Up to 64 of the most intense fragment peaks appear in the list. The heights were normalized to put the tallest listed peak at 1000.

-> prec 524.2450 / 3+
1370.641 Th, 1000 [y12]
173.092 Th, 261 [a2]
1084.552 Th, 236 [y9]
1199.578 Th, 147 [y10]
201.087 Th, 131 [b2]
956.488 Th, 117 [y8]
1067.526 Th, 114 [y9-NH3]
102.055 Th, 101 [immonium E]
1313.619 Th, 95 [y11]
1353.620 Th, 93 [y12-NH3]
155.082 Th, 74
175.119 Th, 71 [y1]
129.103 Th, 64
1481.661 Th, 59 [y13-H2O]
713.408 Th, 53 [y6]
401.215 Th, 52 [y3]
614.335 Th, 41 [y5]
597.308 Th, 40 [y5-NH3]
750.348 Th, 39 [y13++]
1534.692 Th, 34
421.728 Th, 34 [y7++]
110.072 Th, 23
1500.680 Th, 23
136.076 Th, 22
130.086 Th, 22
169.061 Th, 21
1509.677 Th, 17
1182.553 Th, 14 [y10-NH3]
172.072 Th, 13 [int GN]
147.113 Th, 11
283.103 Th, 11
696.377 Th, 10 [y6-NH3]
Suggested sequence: AEGNDQNEVGRPER
Probability correct: 99%
Next best: none in contention
Elemental formula: C61H99N23O26
Calculated monoisotopic mass: 1569.7132 Da
Bond coverage: 11 of 13
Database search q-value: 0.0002
Protein match: NTF2 domain-containing protein (Tb10.70.5500, Q38C20)
Species: Trypanosoma brucei
Residues whose order the peaks leave open: G10-R11, P12-E13

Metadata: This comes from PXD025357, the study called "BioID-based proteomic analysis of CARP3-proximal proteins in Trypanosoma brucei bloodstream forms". Sample source (organism): Trypanosoma brucei. The digesting enzyme was trypsin. What were the spectra measured on? Q Exactive. Where isotope peaks gave a fragment's charge, it was converted to its singly charged m/z.